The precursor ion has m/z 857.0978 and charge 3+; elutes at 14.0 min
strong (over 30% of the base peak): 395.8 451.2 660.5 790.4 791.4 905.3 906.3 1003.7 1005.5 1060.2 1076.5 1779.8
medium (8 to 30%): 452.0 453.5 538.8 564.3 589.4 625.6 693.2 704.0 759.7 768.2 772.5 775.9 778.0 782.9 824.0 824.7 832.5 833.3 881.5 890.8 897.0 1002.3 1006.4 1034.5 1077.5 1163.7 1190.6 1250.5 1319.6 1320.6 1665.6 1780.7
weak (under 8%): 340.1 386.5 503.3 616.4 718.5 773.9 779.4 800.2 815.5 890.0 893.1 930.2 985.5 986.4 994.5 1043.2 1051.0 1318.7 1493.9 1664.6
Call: [iTRAQ8plex]-DSDGVQVANESEEDPELK[iTRAQ8plex], probability 0.99
Modified residues: an iTRAQ 8-plex tag on the N-terminus and an iTRAQ 8-plex tag on K18 | Chemical formula: C93[13C]14H173N27[15N]2O43 | Theoretical neutral mass: 2568.2652 Da | Precursor error: +2.5 ppm | Backbone bonds with an ion: 13 of 17 | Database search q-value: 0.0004 | Protein match: Peroxisomal membrane protein import receptor PEX19 (PEX19, Q07418) | Residues the ladder does not order: D1-G4, V5-Q6
Matched peaks: y4 (790.4); y1 (451.2); b17++ (1060.2); b10++ (660.5); y4++ (395.8); b6 (906.3); y5 (905.3); b7 (1005.5); y4 M+1 (791.4); b14 (1779.8); b16++ (1003.7); b8 (1076.5); b8++ (538.8); y2 (564.3); b7 M+1 (1006.4); b11++ (704.0); b12++ (768.2); b14-H2O++ (881.5); y6 (1034.5); b14++ (890.8); b13-H2O++ or y12-NH3++ (824.0); b14 M+1 (1780.7); y8 (1250.5); y5++ or b6++ (453.5); b10 (1319.6); y11++ (782.9); b9 (1190.6); y7 (1163.7); b13++ (833.3); y12++ (832.5); y4-H2O (772.5); y8++ (625.6); b8 M+1 (1077.5); y1 M+1 (452.0); y3 (693.2); y11-H2O++ (773.9); b4++ (340.1); b16-H2O++ (994.5); b7++ (503.3); b13 (1664.6); b17-H2O++ (1051.0)

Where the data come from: Sample organism: Saccharomyces cerevisiae. Digest: trypsin. The spectra were recorded with CID fragmentation. MS2 resolution: low (0.5 m/z tolerance).